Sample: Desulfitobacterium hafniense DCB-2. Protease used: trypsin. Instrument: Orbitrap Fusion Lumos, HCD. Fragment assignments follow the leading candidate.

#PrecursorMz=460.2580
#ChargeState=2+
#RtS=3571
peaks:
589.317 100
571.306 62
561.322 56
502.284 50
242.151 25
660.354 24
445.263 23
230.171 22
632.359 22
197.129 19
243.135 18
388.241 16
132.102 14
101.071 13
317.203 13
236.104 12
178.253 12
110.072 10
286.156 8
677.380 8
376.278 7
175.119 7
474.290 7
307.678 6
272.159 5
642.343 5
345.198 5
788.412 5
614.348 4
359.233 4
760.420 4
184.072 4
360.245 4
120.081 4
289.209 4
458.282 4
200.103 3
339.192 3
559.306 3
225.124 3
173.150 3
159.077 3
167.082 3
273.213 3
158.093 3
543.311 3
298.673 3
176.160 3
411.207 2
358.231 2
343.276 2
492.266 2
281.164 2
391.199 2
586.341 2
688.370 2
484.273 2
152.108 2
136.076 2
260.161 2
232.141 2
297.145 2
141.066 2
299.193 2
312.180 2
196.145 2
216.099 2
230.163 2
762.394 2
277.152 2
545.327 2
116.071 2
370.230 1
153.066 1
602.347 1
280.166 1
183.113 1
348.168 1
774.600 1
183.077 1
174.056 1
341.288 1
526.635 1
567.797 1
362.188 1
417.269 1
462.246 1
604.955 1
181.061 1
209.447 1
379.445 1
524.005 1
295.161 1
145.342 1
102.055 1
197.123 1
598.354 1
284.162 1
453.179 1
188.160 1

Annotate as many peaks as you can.
y1 +L at 132.10, y2 +Q at 260.16, b1 +(+229.16)-S at 317.20, b2 +A at 388.24, b3 +G at 445.26, b4 +G at 502.28, b5 +S at 589.32, b6 +A at 660.35, b7 +Q at 788.41, y2-H2O at 242.15, y2-NH3 at 243.14, b2-H2O at 370.23, b4-H2O at 484.27, b5-H2O at 571.31, b6-H2O at 642.34, a1 at 289.21, a2 at 360.25, a3 at 417.27, a4 at 474.29, a5 at 561.32, a6 at 632.36, a7 at 760.42, internal-SA-H2O at 141.07, internal-SA at 159.08, internal-AQ at 200.10, internal-GSA at 216.10, imm. Q at 101.07, whole tag at 230.17

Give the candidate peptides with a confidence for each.
(+229.16)-SAGGSAQL
Match probability: 0.99
Lower-ranked matches: none

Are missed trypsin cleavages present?
No missed sites.

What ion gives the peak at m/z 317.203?
The peak at m/z 317.203 belongs to b1, i.e. the first residue (S), charge 1+.

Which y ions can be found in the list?
y1 and y2.